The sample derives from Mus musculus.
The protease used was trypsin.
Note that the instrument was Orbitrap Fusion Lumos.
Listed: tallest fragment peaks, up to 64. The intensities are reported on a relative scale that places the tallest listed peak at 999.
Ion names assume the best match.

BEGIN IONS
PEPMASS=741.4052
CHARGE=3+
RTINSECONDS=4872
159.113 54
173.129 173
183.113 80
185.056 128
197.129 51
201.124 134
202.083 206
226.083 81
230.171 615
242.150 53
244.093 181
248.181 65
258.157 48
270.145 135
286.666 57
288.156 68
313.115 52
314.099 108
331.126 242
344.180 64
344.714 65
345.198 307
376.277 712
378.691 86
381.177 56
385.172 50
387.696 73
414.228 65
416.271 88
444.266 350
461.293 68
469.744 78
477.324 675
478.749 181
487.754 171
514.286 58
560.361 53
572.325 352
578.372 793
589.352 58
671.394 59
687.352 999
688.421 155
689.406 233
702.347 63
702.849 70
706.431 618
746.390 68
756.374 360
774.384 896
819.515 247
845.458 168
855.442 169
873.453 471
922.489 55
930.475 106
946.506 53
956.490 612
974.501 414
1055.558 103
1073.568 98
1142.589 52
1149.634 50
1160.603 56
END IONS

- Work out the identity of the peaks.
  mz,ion
376.277,y(1)
477.324,y(2)
578.372,y(3)
706.431,y(4)
819.515,y(5)
1149.634,y(8)
345.198,b(1)
444.266,b(2)
572.325,b(3)
687.352,b(4)
774.384,b(5)
873.453,b(6)
974.501,b(7)
1073.568,b(8)
1160.603,b(9)
560.361,y(3)-H2O
688.421,y(4)-H2O
689.406,y(4)-NH3
344.714,y(4)-H2O^2+
756.374,b(5)-H2O
855.442,b(6)-H2O
956.490,b(7)-H2O
1055.558,b(8)-H2O
1142.589,b(9)-H2O
416.271,a(2)
746.390,a(5)
845.458,a(6)
946.506,a(7)
173.129,int. VT-CO
183.113,int. VT-H2O
201.124,int. VT
202.083,int. SN
242.150,int. IQ
244.093,int. QD
270.145,int. SVT-H2O
288.156,int. SVT
313.115,int. QDS-H2O
331.126,int. QDS
230.171,intact tag

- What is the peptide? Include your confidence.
  [TMT6plex]-DVQDSVTVSNEIQTTK[TMT6plex]
Certainty: 99%
Competing matches: none close

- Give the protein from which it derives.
  F-actin-capping protein subunit alpha (Capza1, Q3UJV2), residues 211 to 226.

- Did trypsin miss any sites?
  No missed sites.

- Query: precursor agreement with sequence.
  The calculated m/z equals 741.4021; accordingly, the error equals +4.2 ppm.

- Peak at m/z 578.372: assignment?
  At m/z 578.372: y(3), corresponding to the last 3 residues (TTK), charge 1+.